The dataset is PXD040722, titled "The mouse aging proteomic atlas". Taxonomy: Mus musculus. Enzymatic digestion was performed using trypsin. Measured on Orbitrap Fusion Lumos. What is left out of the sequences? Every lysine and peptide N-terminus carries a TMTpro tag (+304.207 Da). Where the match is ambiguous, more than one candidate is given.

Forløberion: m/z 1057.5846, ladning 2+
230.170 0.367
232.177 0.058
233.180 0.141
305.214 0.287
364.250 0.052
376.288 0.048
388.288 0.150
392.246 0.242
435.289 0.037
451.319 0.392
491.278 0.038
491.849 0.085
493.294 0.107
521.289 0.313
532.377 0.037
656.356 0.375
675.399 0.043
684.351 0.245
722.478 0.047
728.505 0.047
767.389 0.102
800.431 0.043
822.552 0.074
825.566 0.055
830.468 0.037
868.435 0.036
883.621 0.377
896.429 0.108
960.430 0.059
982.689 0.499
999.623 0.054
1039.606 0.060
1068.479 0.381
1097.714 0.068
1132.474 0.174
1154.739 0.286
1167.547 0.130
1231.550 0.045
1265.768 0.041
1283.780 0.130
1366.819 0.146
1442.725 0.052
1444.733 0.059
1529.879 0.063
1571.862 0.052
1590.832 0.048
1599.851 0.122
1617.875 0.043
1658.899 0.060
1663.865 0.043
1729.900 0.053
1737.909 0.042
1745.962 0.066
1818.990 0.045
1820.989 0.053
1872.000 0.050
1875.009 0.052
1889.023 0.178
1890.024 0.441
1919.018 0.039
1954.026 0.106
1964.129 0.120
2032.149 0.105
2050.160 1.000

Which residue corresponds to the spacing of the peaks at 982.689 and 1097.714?
With a residue mass of 115.027, aspartate (D) matches the gap of 115.025.

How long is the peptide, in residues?
It contains 10 residues.

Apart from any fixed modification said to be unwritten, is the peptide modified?
Yes. On the peptide: oxidation on M4.

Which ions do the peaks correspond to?
y1 +K	451.319
y2 +K	883.621
y3 +V	982.689
y4 +D	1097.714
y5 +G	1154.739
y6 +E	1283.780
b1 +S	392.246
b2 +E	521.289
b3 +Y	684.351
b5 +M[+15.9949]E	960.430
b7 +GD	1132.474
b8 +V	1231.550
y6-H2O	1265.768
y7-CH4SO	1366.819
y8-CH4SO	1529.879
b4-CH4SO	767.389
b5-CH4SO	896.429
b7-CH4SO	1068.479
b8-CH4SO	1167.547
b9-CH4SO	1599.851
a1	364.250
a2	493.294
a3	656.356
whole tag	305.214

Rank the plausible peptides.
#1 SEYM[+15.9949]EGDVKK [confident, 99%]